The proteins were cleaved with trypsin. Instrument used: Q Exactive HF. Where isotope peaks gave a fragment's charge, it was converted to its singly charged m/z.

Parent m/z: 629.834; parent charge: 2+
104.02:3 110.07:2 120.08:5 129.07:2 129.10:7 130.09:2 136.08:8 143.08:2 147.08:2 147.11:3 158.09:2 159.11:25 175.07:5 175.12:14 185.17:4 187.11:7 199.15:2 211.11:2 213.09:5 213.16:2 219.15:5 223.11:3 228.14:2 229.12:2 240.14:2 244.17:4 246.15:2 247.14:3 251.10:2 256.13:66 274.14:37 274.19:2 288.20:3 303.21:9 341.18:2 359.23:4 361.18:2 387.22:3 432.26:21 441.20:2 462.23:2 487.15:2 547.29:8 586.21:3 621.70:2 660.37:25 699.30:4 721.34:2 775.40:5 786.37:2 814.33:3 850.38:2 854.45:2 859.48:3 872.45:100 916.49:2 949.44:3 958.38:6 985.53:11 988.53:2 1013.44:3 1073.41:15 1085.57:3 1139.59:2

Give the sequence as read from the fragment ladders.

Precursor neutral mass is 1257.653 Da (m/z 629.834, charge state 2+).

y ladder, read from the C-terminal end, beginning with water plus a proton (19.018):
y1 175.12: +156.10 = R
y2 303.21: +128.09 = K
y3 432.26: +129.05 = E
y4 547.29: +115.03 = possibly D
y5 660.37: +113.08 = L/I
y6 775.40: +115.03 = D
y7 872.45: +97.05 = P
y8 985.53: +113.08 = L/I
Last y ion to MH+: 273.13 = a gap that may be C(+57.02) + L/I, or S + W (this step gives no order)

The b-ion series, read from the N-terminus, with a start of 1.007 (one proton):
b2 175.07: +174.06 = possibly S + S
b3 274.14: +99.07 = V
b4 387.22: +113.08 = L/I

So far the sequence reads (174.06 Da)VLPDL(115.03 Da)EKR, with masses in place of the unread parts. Each L may be isoleucine.

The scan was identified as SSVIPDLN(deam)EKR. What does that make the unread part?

- SS: calculated 174.064, observed 174.06
- N(deam): calculated 115.027, observed 115.03
Peptide mass: 1257.656 Da (calculated).

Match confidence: 0.99
Ions assigned:
y7+	872.45
b3-H2O+	256.13
b3+	274.14
y5+	660.37
SV-CO internal	159.11
y3+	432.26
y1+	175.12
y8+	985.53
y2+	303.21
y4+	547.29
SV internal	187.11
b2+	175.07
y6+	775.40
PD internal	213.09
a4+	359.23
VI-CO internal	185.17
b4+	387.22
DL internal	229.12
PDLN(deam) internal	441.20
VI internal	213.16
a2+	147.08
y1-NH3+	158.09
a3+	246.15